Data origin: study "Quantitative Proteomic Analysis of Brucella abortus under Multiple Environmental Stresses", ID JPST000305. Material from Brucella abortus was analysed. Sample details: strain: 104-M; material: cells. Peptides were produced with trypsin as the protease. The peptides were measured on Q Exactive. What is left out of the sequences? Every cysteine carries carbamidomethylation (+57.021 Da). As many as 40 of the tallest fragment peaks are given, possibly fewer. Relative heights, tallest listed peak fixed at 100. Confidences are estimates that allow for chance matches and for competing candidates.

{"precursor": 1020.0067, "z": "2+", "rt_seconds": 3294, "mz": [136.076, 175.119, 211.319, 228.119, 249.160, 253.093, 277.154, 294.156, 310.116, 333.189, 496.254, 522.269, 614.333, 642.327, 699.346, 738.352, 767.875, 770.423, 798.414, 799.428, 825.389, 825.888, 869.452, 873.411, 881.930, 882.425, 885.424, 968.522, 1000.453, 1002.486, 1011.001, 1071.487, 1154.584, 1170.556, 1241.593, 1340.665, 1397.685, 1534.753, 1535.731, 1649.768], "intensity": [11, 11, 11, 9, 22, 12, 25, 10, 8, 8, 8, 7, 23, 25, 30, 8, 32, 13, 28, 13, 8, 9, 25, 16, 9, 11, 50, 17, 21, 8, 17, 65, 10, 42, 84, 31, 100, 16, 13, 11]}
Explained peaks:
175.119: y1 +R
333.189: y3 +GT
496.254: y4 +Y
738.352: y6 +NQ
885.424: y7 +F
1000.453: y8 +D
1071.487: y9 +A
1170.556: y10 +V
1241.593: y11 +A
1340.665: y12 +V
1397.685: y13 +G
1534.753: y14 +H
767.875: y14^2
1649.768: y15 +D
825.389: y15^2
881.930: y16^2 +L
277.154: b2 +YL
642.327: b5 +LDH
699.346: b6 +G
798.414: b7 +V
869.452: b8 +A
968.522: b9 +V
1154.584: b11 +AD
882.425: b16^2
873.411: b16-H2O^2
249.160: a2
614.333: a5
770.423: a7
1011.001: precursor-H2O^2
253.093: int(DH)
294.156: int(HGV)
310.116: int(DHG)
136.076: immonium Y
825.888: y15^2 isotope
Proposed peptides:
#1 YLLDHGVAVADFNQYGTR (0.99)
Modified residues: none; Error: +3.9 ppm; Matched intensity: 93%; Backbone bonds with an ion: 15 of 17; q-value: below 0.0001; Protein: Aconitate hydratase (acnA, Q57FS8); Position in protein: 694-711; Protein's organism: Brucella abortus; Order taken from the database: Y1-L2, N13-Q14